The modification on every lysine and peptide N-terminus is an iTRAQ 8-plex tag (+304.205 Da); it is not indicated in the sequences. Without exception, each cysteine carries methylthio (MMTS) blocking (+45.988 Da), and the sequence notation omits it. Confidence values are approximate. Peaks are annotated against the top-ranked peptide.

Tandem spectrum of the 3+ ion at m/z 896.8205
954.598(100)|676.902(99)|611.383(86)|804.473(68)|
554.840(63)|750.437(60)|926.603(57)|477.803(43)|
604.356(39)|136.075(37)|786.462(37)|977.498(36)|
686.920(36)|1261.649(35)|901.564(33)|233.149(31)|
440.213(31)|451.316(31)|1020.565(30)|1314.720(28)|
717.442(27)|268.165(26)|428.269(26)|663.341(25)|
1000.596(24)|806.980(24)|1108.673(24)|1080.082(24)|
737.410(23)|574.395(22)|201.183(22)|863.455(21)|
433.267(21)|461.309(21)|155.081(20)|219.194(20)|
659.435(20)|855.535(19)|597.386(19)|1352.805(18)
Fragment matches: 440.213: internal-PVQD | 604.356: b3 | 663.341: y6 | 717.442: b4 | 786.462: b5-H2O | 804.473: b5 | 863.455: y8 | 977.498: y9 | 1000.596: b7 | 1261.649: y12 | 1314.720: b10
Sequence: ALDLSPVQDALGNLNSLTTAQSR (confidence 0.90)
Molecular formula: C107[13C]7H194N33[15N]O40
Precursor mass error: -0.0 ppm
Cleavages seen: 9 of 22
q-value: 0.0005
Organism: Triticum aestivum
Residues whose order the peaks leave open: A1-D3, P6-V7, Q8-A10, G12-L14, S16-L17, T18-R23

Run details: The sample analysed here came from Triticum aestivum. The sample: strain: near-isogenic line pair qDSI.4B.1-8; material: flag leaf; time: 7 days after anthesis; fraction: 8. Proteins were digested with trypsin. For these measurements the instrument was Q Exactive HF.